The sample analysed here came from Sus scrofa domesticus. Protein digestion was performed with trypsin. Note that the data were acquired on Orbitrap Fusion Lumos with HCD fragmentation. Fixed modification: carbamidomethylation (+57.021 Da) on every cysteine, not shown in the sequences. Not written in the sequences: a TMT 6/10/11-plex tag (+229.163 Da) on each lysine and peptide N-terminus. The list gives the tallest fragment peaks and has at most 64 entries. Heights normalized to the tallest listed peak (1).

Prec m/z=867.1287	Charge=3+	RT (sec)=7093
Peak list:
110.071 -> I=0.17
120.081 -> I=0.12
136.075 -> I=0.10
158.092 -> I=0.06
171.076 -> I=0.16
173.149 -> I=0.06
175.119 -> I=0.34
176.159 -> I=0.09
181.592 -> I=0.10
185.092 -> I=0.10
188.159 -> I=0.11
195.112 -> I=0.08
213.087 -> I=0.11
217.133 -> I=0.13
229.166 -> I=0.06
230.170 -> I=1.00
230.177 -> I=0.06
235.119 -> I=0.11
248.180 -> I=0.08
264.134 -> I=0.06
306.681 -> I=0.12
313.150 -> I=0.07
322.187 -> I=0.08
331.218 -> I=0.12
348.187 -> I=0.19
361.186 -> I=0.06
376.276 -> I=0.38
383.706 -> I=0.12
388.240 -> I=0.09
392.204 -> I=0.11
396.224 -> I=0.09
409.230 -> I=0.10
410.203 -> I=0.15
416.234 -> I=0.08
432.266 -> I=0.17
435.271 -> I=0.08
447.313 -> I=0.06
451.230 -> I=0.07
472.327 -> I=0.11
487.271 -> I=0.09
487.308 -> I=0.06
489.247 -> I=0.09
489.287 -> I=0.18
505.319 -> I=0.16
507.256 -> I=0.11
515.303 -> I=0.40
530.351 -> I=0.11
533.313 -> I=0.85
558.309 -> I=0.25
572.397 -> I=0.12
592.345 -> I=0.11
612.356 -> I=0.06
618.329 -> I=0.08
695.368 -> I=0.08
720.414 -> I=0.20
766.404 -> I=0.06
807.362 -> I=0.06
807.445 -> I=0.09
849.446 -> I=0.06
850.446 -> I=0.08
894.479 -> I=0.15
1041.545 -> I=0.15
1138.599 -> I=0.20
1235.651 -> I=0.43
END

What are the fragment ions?
175.12 [y1], 409.23 [y3], 720.41 [y6], 807.45 [y7], 894.48 [y8], 1041.55 [y9], 1138.60 [y10], 1235.65 [y11], 618.33 [y11^2], 331.22 [b1], 432.27 [b2], 533.31 [b3], 158.09 [y1-NH3], 392.20 [y3-NH3], 515.30 [b3-H2O], 612.36 [b4-H2O], 505.32 [a3], 185.09 [internal PS], 195.11 [internal PP], 213.09 [internal PD], 235.12 [internal PH], 313.15 [internal PSQ], 410.20 [internal PPSQ], 507.26 [internal PPPSQ], 110.07 [imm. H], 120.08 [imm. F], 230.17 [tag ion]

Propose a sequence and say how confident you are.
TTTPPPSQIPDPPFSSPITPHR - secure

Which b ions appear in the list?
b1, b2 and b3.

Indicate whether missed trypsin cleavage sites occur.
Zero missed sites.

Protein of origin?
Neurobeachin-like 1 (NBEAL1, A0A0B8RVP4), residues 719 to 740.

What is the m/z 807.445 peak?
At m/z 807.445 the ion is y7, which denotes the last 7 residues (SPITPHR), charge 1+.